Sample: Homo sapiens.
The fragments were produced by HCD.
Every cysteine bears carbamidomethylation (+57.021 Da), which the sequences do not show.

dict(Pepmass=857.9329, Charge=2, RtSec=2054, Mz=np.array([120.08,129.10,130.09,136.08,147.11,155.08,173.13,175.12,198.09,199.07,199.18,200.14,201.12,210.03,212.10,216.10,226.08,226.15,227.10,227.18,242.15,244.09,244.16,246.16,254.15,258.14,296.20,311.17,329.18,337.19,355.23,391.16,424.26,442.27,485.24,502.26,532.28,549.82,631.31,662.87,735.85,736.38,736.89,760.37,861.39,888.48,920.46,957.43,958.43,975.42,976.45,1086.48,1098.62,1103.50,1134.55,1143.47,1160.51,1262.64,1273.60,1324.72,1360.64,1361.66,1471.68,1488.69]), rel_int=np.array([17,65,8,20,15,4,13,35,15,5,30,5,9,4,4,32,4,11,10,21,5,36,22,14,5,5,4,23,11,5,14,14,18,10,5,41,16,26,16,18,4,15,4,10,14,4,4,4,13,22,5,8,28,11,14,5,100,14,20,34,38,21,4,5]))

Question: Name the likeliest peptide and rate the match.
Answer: LLQSIGQNTEEPTER (confident, 99%)

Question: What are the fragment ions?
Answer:
- y1, 175.12
- y4, 502.26
- y5, 631.31
- y7, 861.39
- y9, 1103.50
- y10, 1160.51
- y11, 1273.60
- y12, 1360.64
- y13, 1488.69
- b2, 227.18
- b3, 355.23
- b4, 442.27
- y4-NH3, 485.24
- y8-H2O, 957.43
- y9-NH3, 1086.48
- y10-NH3, 1143.47
- y13-NH3, 1471.68
- y13-H2O(2+), 735.85
- b4-H2O, 424.26
- a2, 199.18
- internal-SI-CO, 173.13
- internal-QS-H2O, 198.09
- internal-SI, 201.12
- internal-QS, 216.10
- internal-EP, 227.10
- internal-LQ, 242.15
- internal-SIG, 258.14
- internal-LQS-H2O, 311.17
- internal-LQS, 329.18

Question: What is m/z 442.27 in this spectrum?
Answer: m/z 442.27 is b4: the first 4 residues (LLQS), charge 1+.

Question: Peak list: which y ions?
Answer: y1, y4, y5, y7, y9, y10, y11, y12 and y13.

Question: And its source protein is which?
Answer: Rho guanine nucleotide exchange factor 1 (ARHGEF1, Q92888), residues 571 to 585.